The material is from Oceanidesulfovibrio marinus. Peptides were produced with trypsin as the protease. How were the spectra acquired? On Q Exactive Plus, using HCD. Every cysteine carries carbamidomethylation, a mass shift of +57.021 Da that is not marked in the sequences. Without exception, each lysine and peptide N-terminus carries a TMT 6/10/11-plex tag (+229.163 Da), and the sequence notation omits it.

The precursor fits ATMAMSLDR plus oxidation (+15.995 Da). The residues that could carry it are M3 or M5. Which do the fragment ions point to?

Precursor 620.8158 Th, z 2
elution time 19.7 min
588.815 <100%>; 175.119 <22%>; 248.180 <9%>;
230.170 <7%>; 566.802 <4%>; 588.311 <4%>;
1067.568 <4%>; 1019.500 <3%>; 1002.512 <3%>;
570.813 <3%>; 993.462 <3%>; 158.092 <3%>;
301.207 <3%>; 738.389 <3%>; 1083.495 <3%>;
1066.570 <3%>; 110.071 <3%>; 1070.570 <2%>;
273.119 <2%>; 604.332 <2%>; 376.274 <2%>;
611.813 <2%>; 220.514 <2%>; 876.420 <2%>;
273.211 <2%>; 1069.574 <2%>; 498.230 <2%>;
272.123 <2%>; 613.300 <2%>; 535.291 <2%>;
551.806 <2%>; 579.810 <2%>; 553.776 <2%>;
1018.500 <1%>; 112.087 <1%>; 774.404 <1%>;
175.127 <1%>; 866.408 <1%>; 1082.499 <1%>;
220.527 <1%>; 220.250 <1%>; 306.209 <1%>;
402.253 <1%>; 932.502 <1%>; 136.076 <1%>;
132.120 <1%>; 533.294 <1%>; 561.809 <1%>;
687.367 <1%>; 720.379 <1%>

Localization to M5 is in line with b3 at 533.294 and b4 at 604.332; localization to M3 is not. The modification is on M5: ATMAM[+15.9949]SLDR.

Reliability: very high, 99%
Fragment matches: {"R-NH3 immonium": 112.087, "y1-NH3": 158.092, "y1": 175.119, "whole tag": 230.170, "y2-NH3": 273.119, "a1": 273.211, "b1": 301.207, "b2": 402.253, "b3": 533.294, "precursor-CH4SO²⁺": 588.815, "b4": 604.332, "precursor-H2O²⁺": 611.813, "b5-CH4SO": 687.367, "b6-CH4SO": 774.404, "y8-CH4SO": 876.420, "b8-CH4SO": 1002.512}